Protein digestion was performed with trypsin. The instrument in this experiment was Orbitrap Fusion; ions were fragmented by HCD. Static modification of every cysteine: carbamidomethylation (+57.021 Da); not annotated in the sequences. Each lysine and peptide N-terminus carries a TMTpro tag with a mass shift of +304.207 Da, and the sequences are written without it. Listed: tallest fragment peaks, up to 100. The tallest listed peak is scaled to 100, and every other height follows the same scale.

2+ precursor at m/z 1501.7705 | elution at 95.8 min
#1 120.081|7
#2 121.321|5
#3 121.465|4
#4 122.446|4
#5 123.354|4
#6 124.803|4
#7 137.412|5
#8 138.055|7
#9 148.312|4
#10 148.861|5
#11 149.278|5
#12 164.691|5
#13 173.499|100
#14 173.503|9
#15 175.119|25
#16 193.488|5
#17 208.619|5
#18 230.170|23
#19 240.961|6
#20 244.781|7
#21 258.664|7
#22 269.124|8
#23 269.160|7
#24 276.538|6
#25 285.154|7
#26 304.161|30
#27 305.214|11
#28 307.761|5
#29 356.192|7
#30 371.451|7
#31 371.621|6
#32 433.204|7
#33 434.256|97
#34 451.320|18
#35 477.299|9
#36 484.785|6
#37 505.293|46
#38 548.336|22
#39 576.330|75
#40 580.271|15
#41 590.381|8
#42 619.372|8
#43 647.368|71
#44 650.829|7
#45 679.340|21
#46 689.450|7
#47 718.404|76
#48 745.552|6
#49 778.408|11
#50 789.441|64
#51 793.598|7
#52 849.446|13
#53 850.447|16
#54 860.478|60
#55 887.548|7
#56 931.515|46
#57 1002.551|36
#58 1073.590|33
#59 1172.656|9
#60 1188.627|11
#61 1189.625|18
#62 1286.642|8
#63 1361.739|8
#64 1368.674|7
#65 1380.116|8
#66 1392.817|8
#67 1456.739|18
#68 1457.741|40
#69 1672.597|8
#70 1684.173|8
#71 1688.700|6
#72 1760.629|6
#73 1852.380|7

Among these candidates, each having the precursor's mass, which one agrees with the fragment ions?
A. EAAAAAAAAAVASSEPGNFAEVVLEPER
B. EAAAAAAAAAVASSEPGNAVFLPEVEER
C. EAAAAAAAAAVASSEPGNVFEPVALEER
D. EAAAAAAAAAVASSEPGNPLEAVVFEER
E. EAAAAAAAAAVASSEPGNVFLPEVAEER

D fits best.

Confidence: near certain
Explained peaks: imm F at 120.081; y1 at 175.119; internal PGN at 269.124; internal AAAA at 285.154; y2 at 304.161; tag ion at 305.214; y3 at 433.204; b1 at 434.256; a2 at 477.299; b2 at 505.293; a3 at 548.336; b3 at 576.330; y4 at 580.271; a4 at 619.372; b4 at 647.368; y5 at 679.340; b5 at 718.404; y6 at 778.408; b6 at 789.441; y7 at 849.446; b7 at 860.478; b8 at 931.515; b9 at 1002.551; b10 at 1073.590; b11 at 1172.656; y10 at 1188.627; y13 at 1456.739